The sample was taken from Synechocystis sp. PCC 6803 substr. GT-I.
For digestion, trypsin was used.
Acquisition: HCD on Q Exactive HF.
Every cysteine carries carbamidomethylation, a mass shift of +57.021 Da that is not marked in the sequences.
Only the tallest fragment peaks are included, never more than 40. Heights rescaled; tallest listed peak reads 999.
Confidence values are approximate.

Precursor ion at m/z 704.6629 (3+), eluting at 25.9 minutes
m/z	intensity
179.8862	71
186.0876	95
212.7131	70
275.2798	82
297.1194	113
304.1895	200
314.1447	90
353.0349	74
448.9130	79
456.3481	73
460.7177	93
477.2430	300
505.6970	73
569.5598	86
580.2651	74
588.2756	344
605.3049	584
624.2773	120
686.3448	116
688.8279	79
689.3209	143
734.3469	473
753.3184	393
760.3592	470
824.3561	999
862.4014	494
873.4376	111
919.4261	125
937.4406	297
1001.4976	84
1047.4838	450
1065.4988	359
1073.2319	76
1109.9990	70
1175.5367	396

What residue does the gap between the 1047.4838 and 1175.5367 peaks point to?
The separation is 128.0529, consistent with glutamine (Q) at residue mass 128.0586.

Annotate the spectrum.
477.2430: y5, 624.2773: y6 +M(+15.99), 753.3184: y7 +E, 824.3561: y8 +A, 937.4406: y9 +I, 1065.4988: y10 +Q, 605.3049: b5, 734.3469: b6 +E, 862.4014: b7 +Q, 919.4261: b8 +G, 1047.4838: b9 +Q, 1175.5367: b10 +Q, 588.2756: b10++, 689.3209: y7-CH4SO, 760.3592: y8-CH4SO, 873.4376: y9-CH4SO, 1001.4976: y10-CH4SO, 186.0876: QG internal, 314.1447: QGQ internal

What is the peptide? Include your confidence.
RGEYVEQGQQIAEM(+15.99)GSTGR
Probability: 0.99